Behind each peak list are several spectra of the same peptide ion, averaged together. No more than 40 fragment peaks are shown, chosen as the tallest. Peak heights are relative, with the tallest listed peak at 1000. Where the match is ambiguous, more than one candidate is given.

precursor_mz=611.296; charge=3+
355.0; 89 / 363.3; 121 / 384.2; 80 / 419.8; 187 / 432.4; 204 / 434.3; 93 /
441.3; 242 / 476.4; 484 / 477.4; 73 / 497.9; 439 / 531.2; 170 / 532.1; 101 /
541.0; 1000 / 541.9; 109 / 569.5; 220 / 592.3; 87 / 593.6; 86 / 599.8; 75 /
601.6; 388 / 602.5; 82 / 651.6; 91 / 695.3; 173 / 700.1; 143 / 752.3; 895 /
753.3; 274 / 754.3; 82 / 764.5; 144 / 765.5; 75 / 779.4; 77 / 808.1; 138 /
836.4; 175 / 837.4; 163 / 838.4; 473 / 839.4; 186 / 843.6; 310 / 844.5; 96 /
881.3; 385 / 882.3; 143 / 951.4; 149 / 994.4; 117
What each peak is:
541.0 b10^2
752.3 y7
476.4 b9^2
838.4 b8
497.9 y9^2
881.3 y8
843.6 b16^2
753.3 y7 isotope
441.3 y8^2
569.5 b11^2
419.8 b8^2
839.4 b8 isotope
695.3 y6
531.2 b5
951.4 b9
764.5 b14^2
882.3 y8 isotope
808.1 b15^2
363.3 b7^2
994.4 y9
434.3 y4
651.6 y12^2
Putative peptide: DAKTDPPIIEGNM[+15.9949]ESAK
Probability correct: 99%
Modifications: oxidation on M13 | Backbone bonds with an ion: 10 of 16 | Protein: Contactin-1 (Cntn1, Q63198) | Species: Rattus norvegicus

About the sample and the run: Species sampled: Rattus norvegicus. Acquired with CID fragmentation. Fragment masses are of low resolution, good to about 0.5 m/z.